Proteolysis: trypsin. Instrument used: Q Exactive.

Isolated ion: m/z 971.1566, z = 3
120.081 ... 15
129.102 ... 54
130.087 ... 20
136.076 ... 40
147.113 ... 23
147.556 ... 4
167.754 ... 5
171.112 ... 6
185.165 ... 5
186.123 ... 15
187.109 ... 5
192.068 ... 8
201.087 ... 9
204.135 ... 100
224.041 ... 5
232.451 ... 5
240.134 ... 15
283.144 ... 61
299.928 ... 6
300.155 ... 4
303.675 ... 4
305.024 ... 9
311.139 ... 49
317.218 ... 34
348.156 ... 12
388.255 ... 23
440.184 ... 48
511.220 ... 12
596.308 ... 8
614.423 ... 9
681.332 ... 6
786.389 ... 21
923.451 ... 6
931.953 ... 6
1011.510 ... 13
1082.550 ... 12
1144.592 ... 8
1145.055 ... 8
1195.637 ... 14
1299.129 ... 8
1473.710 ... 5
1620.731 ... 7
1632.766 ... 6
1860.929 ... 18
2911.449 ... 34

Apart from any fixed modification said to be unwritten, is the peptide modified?
Negative.

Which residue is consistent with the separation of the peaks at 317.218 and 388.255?
gap=71.037; residue=alanine (A); residue mass=71.037

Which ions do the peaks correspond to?
120.081	immonium F
129.102	y1-H2O
130.087	y1-NH3
136.076	immonium Y
147.113	y1
171.112	internal-LG
186.123	y2-H2O
187.109	y2-NH3
201.087	internal-EA
204.135	y2
283.144	a2
300.155	internal-GLE
311.139	b2
317.218	y3
348.156	internal-FEA
388.255	y4
440.184	b3
511.220	b4
614.423	y6
681.332	b6
923.451	b8
1144.592	y21^2
1860.929	y17
2911.449	prec

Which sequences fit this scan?
YFEALGLEKPMPEDGYRGEDIIAIGK (99%)